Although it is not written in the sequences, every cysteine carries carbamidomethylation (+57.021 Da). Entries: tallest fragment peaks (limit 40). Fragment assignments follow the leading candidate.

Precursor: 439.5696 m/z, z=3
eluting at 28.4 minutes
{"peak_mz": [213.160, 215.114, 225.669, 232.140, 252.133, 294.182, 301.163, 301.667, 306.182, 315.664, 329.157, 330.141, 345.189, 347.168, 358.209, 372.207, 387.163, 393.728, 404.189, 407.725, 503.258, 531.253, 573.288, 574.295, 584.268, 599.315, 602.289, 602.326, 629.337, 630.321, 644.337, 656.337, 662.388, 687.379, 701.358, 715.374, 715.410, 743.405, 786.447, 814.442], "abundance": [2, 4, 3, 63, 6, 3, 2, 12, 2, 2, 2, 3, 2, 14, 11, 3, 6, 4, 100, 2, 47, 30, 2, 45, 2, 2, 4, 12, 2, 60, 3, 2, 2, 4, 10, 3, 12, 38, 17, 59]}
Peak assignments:
301.163 y3-H2O
407.725 y8^2
503.258 b4
531.253 y5
644.337 y6
701.358 y7
786.447 b7
814.442 y8
Top hit: (ac)-M(ox)SIILGIDPGSR, highly likely, 90%
Modifications: acetylation on the N-terminus and oxidation on M1
Formula: C56H97N15O19S
Share of listed intensity explained: 28%
Cleavages seen: 4 of 11
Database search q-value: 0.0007

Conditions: The digesting enzyme was trypsin. The instrument was Orbitrap Exploris 480, and the fragmentation method was HCD.